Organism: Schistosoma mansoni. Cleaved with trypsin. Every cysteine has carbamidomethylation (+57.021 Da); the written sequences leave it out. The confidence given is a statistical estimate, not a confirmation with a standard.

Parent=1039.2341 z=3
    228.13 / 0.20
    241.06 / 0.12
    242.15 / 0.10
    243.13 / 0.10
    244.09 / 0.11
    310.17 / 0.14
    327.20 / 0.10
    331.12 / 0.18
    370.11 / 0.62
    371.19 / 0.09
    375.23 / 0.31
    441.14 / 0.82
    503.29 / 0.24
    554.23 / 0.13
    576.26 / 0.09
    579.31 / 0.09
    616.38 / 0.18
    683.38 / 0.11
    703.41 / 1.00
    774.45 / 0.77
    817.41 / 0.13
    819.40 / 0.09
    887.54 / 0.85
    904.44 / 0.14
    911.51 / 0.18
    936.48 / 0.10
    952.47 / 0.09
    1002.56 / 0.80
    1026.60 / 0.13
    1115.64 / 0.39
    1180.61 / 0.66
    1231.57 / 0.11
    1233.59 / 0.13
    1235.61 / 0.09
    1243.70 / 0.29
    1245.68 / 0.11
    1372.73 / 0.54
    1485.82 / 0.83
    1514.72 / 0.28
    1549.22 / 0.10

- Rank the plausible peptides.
  QVVSSLSPIYSDQLIIEQLDLASLQSIR
Confidence: almost certain, 99%

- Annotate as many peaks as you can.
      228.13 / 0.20 b2
    241.06 / 0.12 n/a
    242.15 / 0.10 int(QL)
    243.13 / 0.10 int(IE)
    244.09 / 0.11 int(DQ)
    310.17 / 0.14 b3-NH3
    327.20 / 0.10 b3
    331.12 / 0.18 int(SDQ)
    370.11 / 0.62 n/a
    371.19 / 0.09 int(IEQ)
    375.23 / 0.31 y3
    441.14 / 0.82 n/a
    503.29 / 0.24 y4
    554.23 / 0.13 n/a
    576.26 / 0.09 int(PIYSD)
    579.31 / 0.09 n/a
    616.38 / 0.18 y5
    683.38 / 0.11 b7-H2O
    703.41 / 1.00 y6
    774.45 / 0.77 y7
    817.41 / 0.13 n/a
    819.40 / 0.09 n/a
    887.54 / 0.85 y8
    904.44 / 0.14 n/a
    911.51 / 0.18 b9
    936.48 / 0.10 n/a
    952.47 / 0.09 n/a
    1002.56 / 0.80 y9
    1026.60 / 0.13 n/a
    1115.64 / 0.39 y10
    1180.61 / 0.66 n/a
    1231.57 / 0.11 n/a
    1233.59 / 0.13 n/a
    1235.61 / 0.09 n/a
    1243.70 / 0.29 y11
    1245.68 / 0.11 n/a
    1372.73 / 0.54 y12
    1485.82 / 0.83 y13
    1514.72 / 0.28 n/a
    1549.22 / 0.10 n/a